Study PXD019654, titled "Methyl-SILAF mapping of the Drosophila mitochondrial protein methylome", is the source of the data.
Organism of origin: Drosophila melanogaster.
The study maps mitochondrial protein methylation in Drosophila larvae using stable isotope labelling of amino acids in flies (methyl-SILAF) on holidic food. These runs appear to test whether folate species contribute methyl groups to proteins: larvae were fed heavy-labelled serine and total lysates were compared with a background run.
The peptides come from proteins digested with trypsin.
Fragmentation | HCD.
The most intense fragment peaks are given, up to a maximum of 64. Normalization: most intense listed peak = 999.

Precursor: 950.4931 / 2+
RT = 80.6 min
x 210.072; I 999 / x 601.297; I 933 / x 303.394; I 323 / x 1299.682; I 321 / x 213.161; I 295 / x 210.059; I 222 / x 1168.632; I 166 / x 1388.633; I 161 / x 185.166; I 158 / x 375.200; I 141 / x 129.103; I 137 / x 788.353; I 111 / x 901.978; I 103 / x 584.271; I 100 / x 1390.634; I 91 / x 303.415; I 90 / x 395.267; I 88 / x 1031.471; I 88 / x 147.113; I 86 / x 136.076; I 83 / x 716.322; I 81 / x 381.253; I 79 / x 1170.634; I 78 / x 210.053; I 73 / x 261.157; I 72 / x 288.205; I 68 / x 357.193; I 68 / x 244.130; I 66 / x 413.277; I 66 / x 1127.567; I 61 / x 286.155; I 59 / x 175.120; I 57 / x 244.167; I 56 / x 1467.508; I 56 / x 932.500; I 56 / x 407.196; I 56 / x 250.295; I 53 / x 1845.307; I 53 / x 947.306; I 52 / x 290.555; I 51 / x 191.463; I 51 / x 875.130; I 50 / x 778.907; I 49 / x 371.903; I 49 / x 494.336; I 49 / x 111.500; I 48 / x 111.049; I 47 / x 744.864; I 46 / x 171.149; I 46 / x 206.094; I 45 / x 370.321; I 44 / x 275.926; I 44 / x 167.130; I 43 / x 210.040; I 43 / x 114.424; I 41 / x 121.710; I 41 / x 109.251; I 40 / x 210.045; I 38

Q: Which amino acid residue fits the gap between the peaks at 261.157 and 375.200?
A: A residue mass of 114.043, that of asparagine (N), matches the observed gap of 114.043.

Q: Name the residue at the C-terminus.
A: K = lysine.

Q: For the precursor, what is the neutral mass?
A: Using (m/z − 1.00728) × 2, the mass is 1898.972 Da.

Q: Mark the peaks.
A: y1 +K 147.11; y2 +N 261.16; y3 +N 375.20; y5 +PE 601.30; y6 +D 716.32; y9 +DTV 1031.47; y13 1388.63; b2 +VL 213.16; b4 +LS 413.28; b13 1299.68; y1-H2O 129.10; y2-NH3 244.13; y5-NH3 584.27; b4-H2O 395.27; b5-H2O 494.34; a2 185.17

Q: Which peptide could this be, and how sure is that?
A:
#1 VLLSVGGDKDTVDPENNK 0.99

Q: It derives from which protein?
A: Chitinase-like protein Idgf4 (Idgf4, Q9W303), residues 104 to 121; the same sequence is also encoded elsewhere (other genes: 1).

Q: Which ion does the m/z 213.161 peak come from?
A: The annotation at m/z 213.161 is b2, which stands for the first 2 residues (VL), charge 1+.

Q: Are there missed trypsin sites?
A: Uncut after K9; total 1.